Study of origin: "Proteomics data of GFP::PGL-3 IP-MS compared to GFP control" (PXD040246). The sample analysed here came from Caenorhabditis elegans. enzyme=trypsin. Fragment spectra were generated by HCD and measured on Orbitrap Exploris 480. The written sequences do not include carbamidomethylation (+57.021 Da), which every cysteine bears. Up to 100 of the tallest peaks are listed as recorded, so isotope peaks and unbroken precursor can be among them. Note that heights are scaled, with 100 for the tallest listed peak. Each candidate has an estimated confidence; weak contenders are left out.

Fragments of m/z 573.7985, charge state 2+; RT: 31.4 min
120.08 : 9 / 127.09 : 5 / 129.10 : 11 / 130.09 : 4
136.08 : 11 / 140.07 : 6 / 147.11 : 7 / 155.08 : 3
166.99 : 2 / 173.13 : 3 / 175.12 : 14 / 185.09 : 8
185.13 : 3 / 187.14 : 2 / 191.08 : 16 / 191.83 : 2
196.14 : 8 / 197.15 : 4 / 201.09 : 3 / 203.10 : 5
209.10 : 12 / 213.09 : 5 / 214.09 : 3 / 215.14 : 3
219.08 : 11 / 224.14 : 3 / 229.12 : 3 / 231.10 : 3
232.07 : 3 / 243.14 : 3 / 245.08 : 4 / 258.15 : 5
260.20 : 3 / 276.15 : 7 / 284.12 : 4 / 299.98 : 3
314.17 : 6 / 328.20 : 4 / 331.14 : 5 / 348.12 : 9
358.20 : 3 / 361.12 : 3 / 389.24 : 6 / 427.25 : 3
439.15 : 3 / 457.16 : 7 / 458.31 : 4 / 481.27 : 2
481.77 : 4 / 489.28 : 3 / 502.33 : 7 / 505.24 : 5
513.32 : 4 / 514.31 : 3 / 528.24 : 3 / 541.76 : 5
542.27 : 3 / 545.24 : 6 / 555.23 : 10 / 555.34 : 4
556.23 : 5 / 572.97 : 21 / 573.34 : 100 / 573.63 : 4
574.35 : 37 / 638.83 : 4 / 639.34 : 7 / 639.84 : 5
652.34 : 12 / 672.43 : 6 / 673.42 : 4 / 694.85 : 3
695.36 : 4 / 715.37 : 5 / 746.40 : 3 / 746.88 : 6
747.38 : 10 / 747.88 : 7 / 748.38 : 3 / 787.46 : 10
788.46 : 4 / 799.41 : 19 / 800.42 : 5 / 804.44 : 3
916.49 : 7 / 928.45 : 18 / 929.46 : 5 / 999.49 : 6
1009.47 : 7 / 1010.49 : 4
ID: ETEDVALLEK
How sure: high, 99%
Modifications: none | Chemical formula: C49H83N11O20 | Error: +0.8 ppm | Protein match: Protein lin-15B (lin-15B, Q27395) | Location: 727-736 | Protein's organism: Caenorhabditis elegans
Matched peaks:
  147.11 y1
  276.15 y2
  389.24 y3
  502.33 y4
  672.43 y6
  787.46 y7
  916.49 y8
  231.10 b2
  129.10 y1-H2O
  130.09 y1-NH3
  258.15 y2-H2O
  213.09 b2-H2O
  457.16 b4-H2O
  556.23 b5-H2O
  203.10 a2
  788.46 y7 iso1